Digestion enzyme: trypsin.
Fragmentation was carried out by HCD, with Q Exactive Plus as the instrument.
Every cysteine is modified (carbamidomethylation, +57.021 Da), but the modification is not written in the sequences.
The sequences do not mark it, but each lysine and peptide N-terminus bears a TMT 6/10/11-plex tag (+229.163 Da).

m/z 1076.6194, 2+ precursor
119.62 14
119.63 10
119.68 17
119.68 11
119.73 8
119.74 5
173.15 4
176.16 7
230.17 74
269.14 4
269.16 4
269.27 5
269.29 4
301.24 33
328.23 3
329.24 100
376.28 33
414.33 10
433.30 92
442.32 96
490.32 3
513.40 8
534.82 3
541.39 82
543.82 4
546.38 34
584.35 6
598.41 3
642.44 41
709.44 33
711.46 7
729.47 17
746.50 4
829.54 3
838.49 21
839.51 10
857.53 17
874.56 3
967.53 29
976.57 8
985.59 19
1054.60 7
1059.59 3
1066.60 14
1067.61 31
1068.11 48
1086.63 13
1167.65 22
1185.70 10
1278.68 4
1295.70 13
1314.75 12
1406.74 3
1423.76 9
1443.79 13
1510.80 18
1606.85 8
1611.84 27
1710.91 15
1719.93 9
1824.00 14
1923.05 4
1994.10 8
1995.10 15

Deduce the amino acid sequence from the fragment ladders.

Taking the precursor at m/z 1076.6194 with its charge of 2+, we get a neutral mass of 2151.224 Da.

The y ladder begins at 19.018 (water plus a proton) and is read from the C-terminus:
y1 376.28: +357.26 = K(+229.16)
y2 433.30: +57.02 = G
y3 546.38: +113.08 = L/I
y4 709.44: +163.06 = Y
y5 838.49: +129.05 = E
y6 967.53: +129.04 = E
y7 1066.60: +99.07 = V
y8 1167.65: +101.05 = T
y9 1295.70: +128.05 = Q
y10 1423.76: +128.06 = Q
y11 1510.80: +87.04 = S
y12 1611.84: +101.04 = T
y13 1710.91: +99.07 = V
y14 1824.00: +113.09 = L/I
The last y ion falls 328.23 short of MH+, which corresponds to V with the terminal +229.16

The b ladder begins at 1.007 (a proton) and is read from the N-terminus:
b1 329.24: +328.23 = V with the terminal +229.16
b2 442.32: +113.08 = L/I
b3 541.39: +99.07 = V
b4 642.44: +101.05 = T
b5 729.47: +87.03 = S
b6 857.53: +128.06 = Q
b7 985.59: +128.06 = Q
b8 1086.63: +101.04 = T
b9 1185.70: +99.07 = V
b10 1314.75: +129.05 = E
b11 1443.79: +129.04 = E
b12 1606.85: +163.06 = Y
b13 1719.93: +113.08 = L/I
The gap from the last b ion to the whole peptide (MH+, less water) is 414.29, which corresponds to a gap consistent with G + K(+229.16)

This spectrum was matched to VIVTSQQTVEEYIGK, which has a computed mass of 2151.219 Da. The mass differences alone cannot distinguish L from I.

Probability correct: 99%
Peaks accounted for: 230.17 -> whole tag, 301.24 -> a1, 329.24 -> b1, 376.28 -> y1, 414.33 -> a2, 433.30 -> y2, 442.32 -> b2, 513.40 -> a3, 541.39 -> b3, 546.38 -> y3, 642.44 -> b4, 709.44 -> y4, 711.46 -> b5-H2O, 729.47 -> b5, 829.54 -> a6, 838.49 -> y5, 857.53 -> b6, 967.53 -> y6, 985.59 -> b7, 1066.60 -> y7, 1067.61 -> p-H2O 2+, 1068.11 -> p-NH3 2+, 1086.63 -> b8, 1167.65 -> y8, 1185.70 -> b9, 1278.68 -> y9-NH3, 1295.70 -> y9, 1314.75 -> b10, 1406.74 -> y10-NH3, 1423.76 -> y10, 1443.79 -> b11, 1510.80 -> y11, 1606.85 -> b12, 1611.84 -> y12, 1710.91 -> y13, 1719.93 -> b13, 1824.00 -> y14